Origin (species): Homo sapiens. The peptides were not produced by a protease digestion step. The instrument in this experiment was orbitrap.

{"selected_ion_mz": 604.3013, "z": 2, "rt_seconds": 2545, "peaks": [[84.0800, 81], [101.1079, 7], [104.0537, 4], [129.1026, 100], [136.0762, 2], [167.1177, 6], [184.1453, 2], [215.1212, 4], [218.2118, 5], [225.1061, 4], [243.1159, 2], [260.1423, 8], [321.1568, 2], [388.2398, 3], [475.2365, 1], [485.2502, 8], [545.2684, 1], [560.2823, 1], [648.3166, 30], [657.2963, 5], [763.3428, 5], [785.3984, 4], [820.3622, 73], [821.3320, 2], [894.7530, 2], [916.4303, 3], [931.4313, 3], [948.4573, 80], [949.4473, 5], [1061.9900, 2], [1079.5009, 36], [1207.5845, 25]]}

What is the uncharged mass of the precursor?
With 1.00728 as the proton mass, (m/z − 1.00728) × 2 = 1206.588 Da.

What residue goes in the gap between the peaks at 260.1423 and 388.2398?
With a residue mass of 128.0950, lysine (K) matches the gap of 128.0975.

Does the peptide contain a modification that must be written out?
Negative.

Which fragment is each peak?
m/z 485.2502: y(3)
m/z 648.3166: y(4)
m/z 763.3428: y(5)
m/z 820.3622: y(6)
m/z 948.4573: y(7)
m/z 1079.5009: y(8)
m/z 260.1423: b(2)
m/z 388.2398: b(3)
m/z 560.2823: b(5)
m/z 321.1568: y(2)-NH3
m/z 931.4313: y(7)-NH3
m/z 243.1159: b(2)-NH3
m/z 101.1079: a(1)
m/z 84.0800: immonium K-NH3
m/z 104.0537: immonium M
m/z 136.0762: immonium Y

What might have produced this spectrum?
KMKGDYFRY [99%]

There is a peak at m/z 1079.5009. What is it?
m/z 1079.5009 is due to y(8), that is, the last 8 residues (MKGDYFRY), charge 1+.